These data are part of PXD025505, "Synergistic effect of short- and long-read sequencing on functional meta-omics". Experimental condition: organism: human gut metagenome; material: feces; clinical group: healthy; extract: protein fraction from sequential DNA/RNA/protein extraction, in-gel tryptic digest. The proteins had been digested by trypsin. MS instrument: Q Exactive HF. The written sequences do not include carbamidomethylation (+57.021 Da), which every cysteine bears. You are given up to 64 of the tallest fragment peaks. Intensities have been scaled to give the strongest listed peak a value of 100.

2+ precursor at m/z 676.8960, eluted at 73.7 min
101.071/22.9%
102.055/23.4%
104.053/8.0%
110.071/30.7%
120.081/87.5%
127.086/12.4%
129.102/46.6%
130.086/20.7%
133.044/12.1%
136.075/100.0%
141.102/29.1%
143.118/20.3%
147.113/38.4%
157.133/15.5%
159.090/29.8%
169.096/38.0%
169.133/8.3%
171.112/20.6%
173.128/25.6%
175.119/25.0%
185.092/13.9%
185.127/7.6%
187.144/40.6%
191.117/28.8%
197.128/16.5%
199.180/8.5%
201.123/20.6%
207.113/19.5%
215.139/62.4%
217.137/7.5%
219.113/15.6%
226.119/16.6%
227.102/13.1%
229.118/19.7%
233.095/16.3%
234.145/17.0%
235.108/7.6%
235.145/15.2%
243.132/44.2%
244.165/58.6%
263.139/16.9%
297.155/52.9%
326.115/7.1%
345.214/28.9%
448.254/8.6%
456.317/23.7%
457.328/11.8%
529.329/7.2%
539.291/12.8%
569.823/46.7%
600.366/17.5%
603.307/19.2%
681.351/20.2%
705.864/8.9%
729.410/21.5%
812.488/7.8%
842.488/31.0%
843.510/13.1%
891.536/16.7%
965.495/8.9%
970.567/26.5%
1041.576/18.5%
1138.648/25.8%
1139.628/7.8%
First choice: ITPAQLEAAITPK (confidence 99%)
Modifications: none
Elemental formula: C61H105N15O19
Theoretical neutral mass: 1351.7711 Da
Precursor mass error: +4.7 ppm
Intensity explained: 40%
Bond coverage: 10 of 12
Precursor neutral mass: 1351.777 Da
Stretches of unproven order: I1-T2, A9-I10
Fragment ions:
ion	m/z
immonium Q	101.071
immonium E	102.055
y1-18	129.102
y1-17	130.086
y1	147.113
a2	187.144
b2-18	197.128
b2	215.139
y2	244.165
int(PAQ)	297.155
y3	345.214
y5	529.329
y11(2+)	569.823
y6	600.366
y7	729.410
y8	842.488
y9	970.567
y10	1041.576
y11	1138.648